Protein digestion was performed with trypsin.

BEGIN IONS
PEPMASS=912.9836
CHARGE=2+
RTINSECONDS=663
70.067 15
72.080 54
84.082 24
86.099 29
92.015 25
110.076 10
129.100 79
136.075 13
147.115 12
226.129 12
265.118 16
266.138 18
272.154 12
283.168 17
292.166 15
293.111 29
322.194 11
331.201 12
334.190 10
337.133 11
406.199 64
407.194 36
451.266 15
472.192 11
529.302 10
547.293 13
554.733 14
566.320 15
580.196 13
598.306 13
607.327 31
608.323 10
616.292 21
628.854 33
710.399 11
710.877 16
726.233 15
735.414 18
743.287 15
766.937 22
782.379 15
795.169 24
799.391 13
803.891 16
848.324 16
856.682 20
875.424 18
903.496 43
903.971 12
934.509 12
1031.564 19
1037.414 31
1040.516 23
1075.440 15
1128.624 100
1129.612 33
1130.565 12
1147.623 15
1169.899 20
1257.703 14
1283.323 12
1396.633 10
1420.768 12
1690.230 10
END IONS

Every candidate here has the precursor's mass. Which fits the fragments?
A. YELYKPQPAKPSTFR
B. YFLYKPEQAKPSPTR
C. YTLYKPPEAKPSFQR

Answer: A (YELYKPQPAKPSTFR). Ion types: b and y; matched: 11 for A, 0 for B and 1 for C.

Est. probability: 0.99
Interpreted peaks: 70.07 [P immonium], 84.08 [K-NH3 immonium], 86.10 [L/I immonium], 136.08 [Y immonium], 265.12 [a2], 293.11 [b2], 322.19 [y2], 406.20 [b3], 451.27 [internal-KPQP], 607.33 [y5], 608.32 [y5 M+1], 628.85 [y11(2+)], 710.40 [y12(2+)], 735.41 [y6], 766.94 [y13(2+)], 903.50 [y8], 903.97 [precursor-H2O(2+)], 1031.56 [y9], 1128.62 [y10], 1129.61 [y10 M+1]